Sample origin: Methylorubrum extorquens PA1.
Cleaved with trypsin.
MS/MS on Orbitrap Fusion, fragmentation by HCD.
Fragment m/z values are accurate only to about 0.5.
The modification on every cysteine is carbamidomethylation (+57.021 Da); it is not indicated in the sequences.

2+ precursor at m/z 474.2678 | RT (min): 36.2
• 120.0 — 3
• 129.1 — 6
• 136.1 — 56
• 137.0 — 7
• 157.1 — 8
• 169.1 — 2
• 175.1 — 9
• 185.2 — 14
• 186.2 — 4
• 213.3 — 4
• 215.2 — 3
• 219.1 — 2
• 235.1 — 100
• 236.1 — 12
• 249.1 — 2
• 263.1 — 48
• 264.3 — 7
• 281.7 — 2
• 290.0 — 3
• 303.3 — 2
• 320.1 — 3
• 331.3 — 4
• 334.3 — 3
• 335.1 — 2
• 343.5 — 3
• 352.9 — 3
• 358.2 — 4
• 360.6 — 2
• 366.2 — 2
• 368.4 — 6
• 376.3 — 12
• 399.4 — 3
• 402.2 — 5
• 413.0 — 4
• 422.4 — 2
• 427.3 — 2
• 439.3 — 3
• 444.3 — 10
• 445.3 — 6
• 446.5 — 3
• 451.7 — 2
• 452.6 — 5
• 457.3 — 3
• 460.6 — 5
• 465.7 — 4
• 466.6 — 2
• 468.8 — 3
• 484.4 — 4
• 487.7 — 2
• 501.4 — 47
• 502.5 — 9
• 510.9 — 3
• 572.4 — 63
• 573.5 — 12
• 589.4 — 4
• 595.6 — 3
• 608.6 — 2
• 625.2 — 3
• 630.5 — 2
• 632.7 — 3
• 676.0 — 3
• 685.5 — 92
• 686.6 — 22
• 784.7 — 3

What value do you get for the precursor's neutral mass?
Neutral mass: 946.521 Da; formula: (m/z − 1.00728) × 2.

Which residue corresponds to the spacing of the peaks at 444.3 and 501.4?
Subtraction gives 57.1, which matches the residue mass of glycine (G) (57.0).

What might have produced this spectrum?
* YVLAGPTAR 0.99

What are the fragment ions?
y1 175.1 | a2 235.1 | b2 263.1 | b3-H2O 358.2 | b3 376.3 | y4-NH3 427.3 | y4 444.3 | y5 501.4 | y5 isotope 502.5 | y6 572.4 | y6 isotope 573.5 | y7 685.5 | y7 isotope 686.6

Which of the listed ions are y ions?
y1, y4, y5, y6 and y7.

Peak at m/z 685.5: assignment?
m/z 685.5: y7, the last 7 residues (LAGPTAR), charge 1+.